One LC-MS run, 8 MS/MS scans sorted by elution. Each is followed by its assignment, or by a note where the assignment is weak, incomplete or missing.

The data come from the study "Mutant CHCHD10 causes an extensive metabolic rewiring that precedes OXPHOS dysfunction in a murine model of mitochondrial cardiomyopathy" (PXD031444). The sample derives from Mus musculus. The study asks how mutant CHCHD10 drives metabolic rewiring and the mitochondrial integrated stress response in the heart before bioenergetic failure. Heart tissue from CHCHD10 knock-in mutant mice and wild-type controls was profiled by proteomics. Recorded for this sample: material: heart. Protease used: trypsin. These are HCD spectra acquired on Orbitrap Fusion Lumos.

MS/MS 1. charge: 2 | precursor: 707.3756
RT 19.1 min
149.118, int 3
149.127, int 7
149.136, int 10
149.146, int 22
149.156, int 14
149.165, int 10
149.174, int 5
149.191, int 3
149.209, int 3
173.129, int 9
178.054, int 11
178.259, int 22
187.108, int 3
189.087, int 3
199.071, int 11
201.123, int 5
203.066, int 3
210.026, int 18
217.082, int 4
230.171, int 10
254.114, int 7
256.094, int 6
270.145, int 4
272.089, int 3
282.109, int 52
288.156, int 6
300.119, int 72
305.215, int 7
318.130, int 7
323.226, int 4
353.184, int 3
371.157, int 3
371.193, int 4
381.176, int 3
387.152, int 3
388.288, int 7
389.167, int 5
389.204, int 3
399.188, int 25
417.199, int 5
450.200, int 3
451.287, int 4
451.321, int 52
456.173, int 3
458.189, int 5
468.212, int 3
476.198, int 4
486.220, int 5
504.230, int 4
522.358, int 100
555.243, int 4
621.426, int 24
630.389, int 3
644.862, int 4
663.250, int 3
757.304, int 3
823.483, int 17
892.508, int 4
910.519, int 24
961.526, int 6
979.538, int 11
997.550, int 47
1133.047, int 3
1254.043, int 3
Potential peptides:
  DTTVSSDSVAK(tmtpro) [99%]
Monoisotopic mass: 1412.7319 Da
Precursor mass error: +3.3 ppm
Cleavages seen: 8 of 10
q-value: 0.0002
Residues the ladder does not order: D1-T2, D7-S8
Assigned peaks: 173.129 [int TV-CO], 187.108 [int VS], 189.087 [a2], 199.071 [b2-H2O], 201.123 [int TV], 203.066 [int SD], 217.082 [b2], 270.145 [int TVS-H2O], 288.156 [int TVS], 300.119 [b3-H2O], 305.215 [tag ion], 318.130 [b3], 389.167 [int VSSD], 389.204 [a4], 399.188 [b4-H2O], 417.199 [b4], 451.321 [y1], 486.220 [b5-H2O], 504.230 [b5], 522.358 [y2], 621.426 [y3], 823.483 [y5], 892.508 [y6-H2O], 910.519 [y6], 979.538 [y7-H2O], 997.550 [y7]

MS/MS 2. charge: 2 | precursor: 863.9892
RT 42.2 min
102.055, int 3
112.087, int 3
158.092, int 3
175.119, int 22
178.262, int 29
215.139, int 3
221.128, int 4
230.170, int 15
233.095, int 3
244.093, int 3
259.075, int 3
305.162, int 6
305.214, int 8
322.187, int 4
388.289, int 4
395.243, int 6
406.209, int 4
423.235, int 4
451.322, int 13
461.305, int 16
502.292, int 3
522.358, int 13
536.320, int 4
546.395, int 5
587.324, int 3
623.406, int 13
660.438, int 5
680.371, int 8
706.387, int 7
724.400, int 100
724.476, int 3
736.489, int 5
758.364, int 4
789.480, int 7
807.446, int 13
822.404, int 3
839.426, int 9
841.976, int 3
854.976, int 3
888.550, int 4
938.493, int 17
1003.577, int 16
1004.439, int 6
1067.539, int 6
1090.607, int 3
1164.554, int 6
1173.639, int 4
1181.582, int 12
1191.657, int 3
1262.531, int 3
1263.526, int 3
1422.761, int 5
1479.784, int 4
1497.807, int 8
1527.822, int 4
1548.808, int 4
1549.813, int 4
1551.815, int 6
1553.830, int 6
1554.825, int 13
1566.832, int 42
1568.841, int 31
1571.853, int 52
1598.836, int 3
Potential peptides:
  IK(tmtpro)NEVDSTLTFR [99%]
Monoisotopic mass: 1725.9586 Da
Precursor mass error: +3.0 ppm
Cleavages seen: 11 of 11
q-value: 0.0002
Residues the ladder does not order: none
Assigned peaks: 102.055 [imm E], 112.087 [imm R-NH3], 158.092 [y1-NH3], 175.119 [y1], 215.139 [int TL], 244.093 [int NE], 305.162 [y2-NH3], 305.214 [tag ion], 322.187 [y2], 406.209 [y3-NH3], 423.235 [y3], 502.292 [b6 2+], 536.320 [y4], 546.395 [b2], 587.324 [b8-H2O 2+], 660.438 [b3], 706.387 [y6-H2O], 724.400 [y6], 789.480 [b4], 807.446 [y11 2+], 822.404 [y7-NH3], 839.426 [y7], 854.976 [precursor-H2O 2+], 888.550 [b5], 938.493 [y8], 1003.577 [b6], 1067.539 [y9], 1090.607 [b7], 1164.554 [y10-NH3], 1173.639 [b8-H2O], 1181.582 [y10], 1191.657 [b8]

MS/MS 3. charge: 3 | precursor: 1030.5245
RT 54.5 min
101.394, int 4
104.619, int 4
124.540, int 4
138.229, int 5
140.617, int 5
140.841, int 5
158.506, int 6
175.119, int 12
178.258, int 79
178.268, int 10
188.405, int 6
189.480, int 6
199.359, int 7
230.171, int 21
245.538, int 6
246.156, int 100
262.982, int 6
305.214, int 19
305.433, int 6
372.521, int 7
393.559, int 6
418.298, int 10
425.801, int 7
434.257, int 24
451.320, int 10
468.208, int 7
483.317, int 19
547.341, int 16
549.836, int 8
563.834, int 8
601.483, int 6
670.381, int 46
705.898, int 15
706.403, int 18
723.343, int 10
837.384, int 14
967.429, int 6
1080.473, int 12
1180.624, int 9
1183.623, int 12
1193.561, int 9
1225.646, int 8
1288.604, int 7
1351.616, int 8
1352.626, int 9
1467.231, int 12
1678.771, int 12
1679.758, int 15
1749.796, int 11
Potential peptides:
  (tmtpro)-IK(tmtpro)DC(cam)VDAPTEGTLNENASFGDAR isolated at M+1 [99%]
Monoisotopic mass: 3087.5428 Da
Cleavages seen: 12 of 22
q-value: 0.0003
Residues the ladder does not order: C4-D6, P8-E10, G11-T12, N14-E15, A17-D21
Assigned peaks: 175.119 [y1], 246.156 [y2], 305.214 [tag ion], 418.298 [b1], 425.801 [b2 2+], 483.317 [b3 2+], 670.381 [b6 2+], 705.898 [b7 2+], 706.403 [b7 2+ 13C], 723.343 [y7], 837.384 [y8], 1080.473 [y10], 1183.623 [b16 2+], 1193.561 [y11], 1351.616 [y13], 1352.626 [y13 13C], 1678.771 [y16], 1749.796 [y17]

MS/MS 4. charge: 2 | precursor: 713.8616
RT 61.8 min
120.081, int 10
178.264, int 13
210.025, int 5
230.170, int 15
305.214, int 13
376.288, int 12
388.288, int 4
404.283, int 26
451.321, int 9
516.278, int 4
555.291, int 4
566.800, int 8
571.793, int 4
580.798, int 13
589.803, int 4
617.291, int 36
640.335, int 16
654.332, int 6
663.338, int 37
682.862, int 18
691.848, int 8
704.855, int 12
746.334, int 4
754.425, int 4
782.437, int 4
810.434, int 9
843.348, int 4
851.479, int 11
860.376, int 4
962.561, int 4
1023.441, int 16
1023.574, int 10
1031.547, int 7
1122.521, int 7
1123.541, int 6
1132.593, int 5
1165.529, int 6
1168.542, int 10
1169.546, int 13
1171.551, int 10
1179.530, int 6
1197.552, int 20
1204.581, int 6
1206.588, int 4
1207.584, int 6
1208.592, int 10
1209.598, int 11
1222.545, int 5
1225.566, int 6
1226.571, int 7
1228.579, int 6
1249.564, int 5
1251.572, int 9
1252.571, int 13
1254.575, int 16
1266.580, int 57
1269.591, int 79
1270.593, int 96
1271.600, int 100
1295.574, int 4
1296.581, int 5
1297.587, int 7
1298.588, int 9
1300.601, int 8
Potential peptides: no reliable match

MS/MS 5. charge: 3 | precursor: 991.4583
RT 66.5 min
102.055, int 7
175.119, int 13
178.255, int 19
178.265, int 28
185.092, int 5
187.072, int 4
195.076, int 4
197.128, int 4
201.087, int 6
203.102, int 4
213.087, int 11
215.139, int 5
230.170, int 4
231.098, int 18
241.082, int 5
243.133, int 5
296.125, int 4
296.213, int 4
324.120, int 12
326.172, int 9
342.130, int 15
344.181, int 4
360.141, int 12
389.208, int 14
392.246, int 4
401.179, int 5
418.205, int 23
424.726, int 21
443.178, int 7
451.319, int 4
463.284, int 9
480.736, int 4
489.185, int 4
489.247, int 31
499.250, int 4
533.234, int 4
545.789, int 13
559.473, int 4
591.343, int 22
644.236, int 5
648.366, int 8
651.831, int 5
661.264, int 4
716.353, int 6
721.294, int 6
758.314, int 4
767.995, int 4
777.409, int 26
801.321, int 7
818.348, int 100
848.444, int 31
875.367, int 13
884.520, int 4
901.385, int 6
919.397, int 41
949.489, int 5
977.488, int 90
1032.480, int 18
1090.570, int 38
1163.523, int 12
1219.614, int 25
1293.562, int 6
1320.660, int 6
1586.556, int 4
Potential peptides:
  (tmtpro)-SAQGEAEIETEETEMLTPGMDNER isolated at M+1 [99%]
Monoisotopic mass: 2970.3395 Da
Cleavages seen: 18 of 23
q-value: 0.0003
Residues the ladder does not order: E11-E14, G19-M20, N22-E23
Assigned peaks: 102.055 [imm E], 175.119 [y1], 187.072 [int GE], 197.128 [int LT-H2O], 201.087 [int EA], 203.102 [int ET-CO], 213.087 [int ET-H2O], 215.139 [int LT], 231.098 [int ET], 243.133 [int EI], 326.172 [int IET-H2O], 342.130 [int ETE-H2O], 344.181 [int IET], 360.141 [int ETE], 392.246 [b1], 401.179 [y3-NH3], 418.205 [y3], 463.284 [b2], 489.185 [int ETEE], 533.234 [y4], 591.343 [b3], 644.236 [int PGMDNE], 648.366 [b4], 721.294 [y6], 777.409 [b5], 801.321 [y7-NH3], 818.348 [y7], 848.444 [b6], 901.385 [y8-H2O], 919.397 [y8], 949.489 [a7], 977.488 [b7], 1032.480 [y9], 1090.570 [b8], 1163.523 [y10], 1219.614 [b9], 1320.660 [b10]

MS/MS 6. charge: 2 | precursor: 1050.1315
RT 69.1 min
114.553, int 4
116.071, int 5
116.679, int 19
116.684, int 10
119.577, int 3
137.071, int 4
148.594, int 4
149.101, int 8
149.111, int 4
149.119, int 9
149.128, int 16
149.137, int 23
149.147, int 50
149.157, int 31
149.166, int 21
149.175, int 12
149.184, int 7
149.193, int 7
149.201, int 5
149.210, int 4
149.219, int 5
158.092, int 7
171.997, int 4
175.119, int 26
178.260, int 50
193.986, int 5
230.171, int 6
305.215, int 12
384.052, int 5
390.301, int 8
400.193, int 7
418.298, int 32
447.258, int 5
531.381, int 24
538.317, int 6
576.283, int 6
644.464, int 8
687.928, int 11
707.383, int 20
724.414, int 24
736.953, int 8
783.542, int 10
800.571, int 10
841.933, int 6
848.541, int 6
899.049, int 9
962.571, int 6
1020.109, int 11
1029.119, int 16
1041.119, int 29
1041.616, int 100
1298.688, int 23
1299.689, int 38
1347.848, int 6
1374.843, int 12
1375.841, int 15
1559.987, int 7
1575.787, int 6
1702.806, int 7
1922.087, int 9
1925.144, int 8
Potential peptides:
  (tmtpro)-ILIRPLYSNPPLNGAR isolated at M+1 [85%]
Monoisotopic mass: 2097.2383 Da
Cleavages seen: 6 of 15
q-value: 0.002
Residues the ladder does not order: P5-N9, P10-A15
Assigned peaks: 158.092 [y1-NH3], 175.119 [y1], 305.215 [tag ion], 390.301 [a1], 400.193 [y4-NH3], 418.298 [b1], 531.381 [b2], 644.464 [b3], 687.928 [b9 2+], 707.383 [y7-NH3], 724.414 [y7], 783.542 [b4-NH3], 800.571 [b4], 962.571 [b15 2+], 1041.119 [precursor-NH3 2+], 1041.616 [precursor-NH3 2+ 13C], 1298.688 [y12], 1299.689 [y12 13C], 1374.843 [b9], 1375.841 [b9 13C]

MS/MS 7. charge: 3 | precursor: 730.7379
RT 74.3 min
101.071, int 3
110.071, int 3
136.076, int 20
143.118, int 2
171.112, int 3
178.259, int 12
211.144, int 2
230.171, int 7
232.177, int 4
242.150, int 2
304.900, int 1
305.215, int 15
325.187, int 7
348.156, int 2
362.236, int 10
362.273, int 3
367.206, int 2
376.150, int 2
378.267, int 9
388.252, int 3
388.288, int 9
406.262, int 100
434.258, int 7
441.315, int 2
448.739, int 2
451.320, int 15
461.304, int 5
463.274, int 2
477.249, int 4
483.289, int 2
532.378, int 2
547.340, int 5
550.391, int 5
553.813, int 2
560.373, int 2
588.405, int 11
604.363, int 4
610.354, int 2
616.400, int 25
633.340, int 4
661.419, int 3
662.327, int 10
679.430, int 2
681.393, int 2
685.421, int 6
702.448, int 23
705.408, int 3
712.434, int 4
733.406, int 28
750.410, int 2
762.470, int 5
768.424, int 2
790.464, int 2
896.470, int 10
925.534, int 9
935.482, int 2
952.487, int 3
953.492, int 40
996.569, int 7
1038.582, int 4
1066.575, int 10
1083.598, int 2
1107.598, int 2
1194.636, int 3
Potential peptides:
  (tmtpro)-ELGEYGLQAYT(-h2o)EVK(tmtpro) [75%]
  (tmtpro)-ELGEYGLQAYTE(-h2o)VK(tmtpro) [10%]
Same sequence; the site is what is uncertain.
Assigned peaks for the leading candidate: 101.071 [imm Q], 136.076 [imm Y], 143.118 [int LG-CO], 171.112 [int LG], 242.150 [int LQ], 305.215 [tag ion], 376.150 [int YT(-h2o)E], 406.262 [a1], 434.258 [b1], 451.320 [y1], 463.274 [y5 2+], 532.378 [y2-H2O], 547.340 [b2], 550.391 [y2], 553.813 [y7-H2O 2+], 604.363 [b3], 610.354 [y8-H2O 2+], 661.419 [y3-H2O], 679.430 [y3], 705.408 [a4], 733.406 [b4], 762.470 [y4], 896.470 [b5], 925.534 [y5], 935.482 [b6-H2O], 953.492 [b6], 996.569 [y6], 1038.582 [a7], 1066.575 [b7], 1107.598 [y7-NH3], 1194.636 [b8]

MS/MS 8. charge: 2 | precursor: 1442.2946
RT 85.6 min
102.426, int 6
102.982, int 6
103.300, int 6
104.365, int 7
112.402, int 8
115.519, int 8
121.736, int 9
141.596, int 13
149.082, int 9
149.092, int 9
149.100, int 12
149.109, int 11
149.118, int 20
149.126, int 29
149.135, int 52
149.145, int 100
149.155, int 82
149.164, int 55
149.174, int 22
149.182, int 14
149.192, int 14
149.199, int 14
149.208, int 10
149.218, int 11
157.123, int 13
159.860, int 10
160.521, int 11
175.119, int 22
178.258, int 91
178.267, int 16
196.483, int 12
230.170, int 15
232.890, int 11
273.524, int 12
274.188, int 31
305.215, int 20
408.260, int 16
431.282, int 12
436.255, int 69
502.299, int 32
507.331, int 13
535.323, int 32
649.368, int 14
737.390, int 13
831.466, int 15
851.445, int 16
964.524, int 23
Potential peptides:
  (tmtpro)-MVNSNLASVEELK(tmtpro)EIDVEVR isolated at M+1 [75%]
  (tmtpro)-MVNSN(deam)LASVEELK(tmtpro)EIDVEVR [5%]
The extra dalton could be deamidation or an isotope peak.
Assigned peaks for the leading candidate: 175.119 [y1], 274.188 [y2], 305.215 [tag ion], 408.260 [a1], 436.255 [b1], 502.299 [y4], 507.331 [a2], 535.323 [b2], 649.368 [b3]